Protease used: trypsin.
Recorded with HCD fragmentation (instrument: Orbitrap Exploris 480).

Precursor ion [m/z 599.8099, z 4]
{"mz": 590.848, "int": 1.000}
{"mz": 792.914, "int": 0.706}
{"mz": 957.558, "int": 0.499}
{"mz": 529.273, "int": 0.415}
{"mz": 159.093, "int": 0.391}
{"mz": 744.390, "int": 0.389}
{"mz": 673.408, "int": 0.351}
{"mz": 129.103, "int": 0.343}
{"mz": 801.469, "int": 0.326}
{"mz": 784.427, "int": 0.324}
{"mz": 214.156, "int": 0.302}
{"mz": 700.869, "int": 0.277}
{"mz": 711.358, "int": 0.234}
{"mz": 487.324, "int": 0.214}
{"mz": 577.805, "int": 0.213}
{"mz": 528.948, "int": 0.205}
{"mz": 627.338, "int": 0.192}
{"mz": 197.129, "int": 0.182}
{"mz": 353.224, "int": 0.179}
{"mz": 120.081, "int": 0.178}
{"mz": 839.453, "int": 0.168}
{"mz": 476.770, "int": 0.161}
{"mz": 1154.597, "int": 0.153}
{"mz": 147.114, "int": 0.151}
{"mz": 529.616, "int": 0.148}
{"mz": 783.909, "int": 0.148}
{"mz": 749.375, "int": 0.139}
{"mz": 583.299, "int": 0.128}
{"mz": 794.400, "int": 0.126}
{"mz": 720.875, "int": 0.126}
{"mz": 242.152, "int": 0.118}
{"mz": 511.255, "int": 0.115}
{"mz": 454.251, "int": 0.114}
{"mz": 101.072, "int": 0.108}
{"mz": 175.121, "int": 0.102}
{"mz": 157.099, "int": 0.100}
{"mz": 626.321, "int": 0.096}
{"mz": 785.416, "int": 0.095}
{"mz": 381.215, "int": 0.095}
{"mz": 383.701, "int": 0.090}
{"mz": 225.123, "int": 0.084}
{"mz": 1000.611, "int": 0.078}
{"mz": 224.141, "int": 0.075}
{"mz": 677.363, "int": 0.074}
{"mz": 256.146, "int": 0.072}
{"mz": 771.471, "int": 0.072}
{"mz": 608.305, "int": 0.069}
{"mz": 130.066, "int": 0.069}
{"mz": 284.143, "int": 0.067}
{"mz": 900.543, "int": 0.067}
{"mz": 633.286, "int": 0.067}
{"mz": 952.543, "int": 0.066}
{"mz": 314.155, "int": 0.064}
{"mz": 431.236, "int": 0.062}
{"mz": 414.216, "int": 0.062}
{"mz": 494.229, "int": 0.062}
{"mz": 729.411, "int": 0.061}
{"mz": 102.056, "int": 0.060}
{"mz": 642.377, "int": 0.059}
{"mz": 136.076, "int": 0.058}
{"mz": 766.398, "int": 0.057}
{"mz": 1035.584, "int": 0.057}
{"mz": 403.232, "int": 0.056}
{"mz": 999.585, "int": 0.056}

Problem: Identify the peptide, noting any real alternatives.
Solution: QLETGPWPSFVSDIKQEAAHR
Chance of being right: 0.99
Alternative assignments: n/a

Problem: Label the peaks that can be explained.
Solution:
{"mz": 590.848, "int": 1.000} unknown
{"mz": 792.914, "int": 0.706} y14++
{"mz": 957.558, "int": 0.499} unknown
{"mz": 529.273, "int": 0.415} b5
{"mz": 159.093, "int": 0.391} immonium W
{"mz": 744.390, "int": 0.389} y13++
{"mz": 673.408, "int": 0.351} unknown
{"mz": 129.103, "int": 0.343} unknown
{"mz": 801.469, "int": 0.326} unknown
{"mz": 784.427, "int": 0.324} unknown
{"mz": 214.156, "int": 0.302} a2
{"mz": 700.869, "int": 0.277} y12++
{"mz": 711.358, "int": 0.234} y6
{"mz": 487.324, "int": 0.214} unknown
{"mz": 577.805, "int": 0.213} y10++
{"mz": 528.948, "int": 0.205} y14+++
{"mz": 627.338, "int": 0.192} y11++
{"mz": 197.129, "int": 0.182} unknown
{"mz": 353.224, "int": 0.179} unknown
{"mz": 120.081, "int": 0.178} immonium F
{"mz": 839.453, "int": 0.168} y7
{"mz": 476.770, "int": 0.161} y8++
{"mz": 1154.597, "int": 0.153} y10
{"mz": 147.114, "int": 0.151} unknown
{"mz": 529.616, "int": 0.148} unknown
{"mz": 783.909, "int": 0.148} y14-H2O++
{"mz": 749.375, "int": 0.139} unknown
{"mz": 583.299, "int": 0.128} y5
{"mz": 794.400, "int": 0.126} b7-H2O
{"mz": 720.875, "int": 0.126} unknown
{"mz": 242.152, "int": 0.118} b2
{"mz": 511.255, "int": 0.115} b5-H2O
{"mz": 454.251, "int": 0.114} y4
{"mz": 101.072, "int": 0.108} a1
{"mz": 175.121, "int": 0.102} y1
{"mz": 157.099, "int": 0.100} unknown
{"mz": 626.321, "int": 0.096} b6
{"mz": 785.416, "int": 0.095} unknown
{"mz": 381.215, "int": 0.095} unknown
{"mz": 383.701, "int": 0.090} unknown
{"mz": 225.123, "int": 0.084} b2-NH3
{"mz": 1000.611, "int": 0.078} unknown
{"mz": 224.141, "int": 0.075} b2-H2O
{"mz": 677.363, "int": 0.074} unknown
{"mz": 256.146, "int": 0.072} int PW-CO
{"mz": 771.471, "int": 0.072} unknown
{"mz": 608.305, "int": 0.069} b6-H2O
{"mz": 130.066, "int": 0.069} unknown
{"mz": 284.143, "int": 0.067} int PW
{"mz": 900.543, "int": 0.067} unknown
{"mz": 633.286, "int": 0.067} unknown
{"mz": 952.543, "int": 0.066} y8
{"mz": 314.155, "int": 0.064} unknown
{"mz": 431.236, "int": 0.062} unknown
{"mz": 414.216, "int": 0.062} unknown
{"mz": 494.229, "int": 0.062} unknown
{"mz": 729.411, "int": 0.061} unknown
{"mz": 102.056, "int": 0.060} immonium E
{"mz": 642.377, "int": 0.059} unknown
{"mz": 136.076, "int": 0.058} unknown
{"mz": 766.398, "int": 0.057} unknown
{"mz": 1035.584, "int": 0.057} unknown
{"mz": 403.232, "int": 0.056} unknown
{"mz": 999.585, "int": 0.056} unknown